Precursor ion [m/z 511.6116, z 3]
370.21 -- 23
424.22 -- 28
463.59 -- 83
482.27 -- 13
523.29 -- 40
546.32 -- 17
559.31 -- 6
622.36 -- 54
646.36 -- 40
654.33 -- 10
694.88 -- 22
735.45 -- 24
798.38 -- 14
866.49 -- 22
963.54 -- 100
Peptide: SGPAEKPMIVVNYK
Certainty: 0.99
Lower-ranked matches: n/a
Modifications: none
Elemental formula: C69H113N17O20S
Theoretical neutral mass: 1531.8069 Da
Mass error: +4.0 ppm
Backbone bonds with an ion: 9 of 13
Protein: Heat shock 70 kDa protein 3 (HSP70-3, O65719)
Neutral mass: 1531.813 Da
Stretches of unproven order: S1-G2, A4-E5, N12-K14
Fragment assignments: y8+ (963.54); y12+++ (463.59); y5+ (622.36); y4+ (523.29); y11++ (646.36); y3+ (424.22); y6+ (735.45); y12++ (694.88); y7+ (866.49); y9++ (546.32); b8+ (798.38); y8++ (482.27); int PAEKPM (654.33)

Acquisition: Sample species: Arabidopsis thaliana. Recorded for this sample: strain: Col-0; time: 2.5 weeks growth; medium: soil, 16 hour photoperiod. Proteins were digested with trypsin. Note that the instrument was Q Exactive.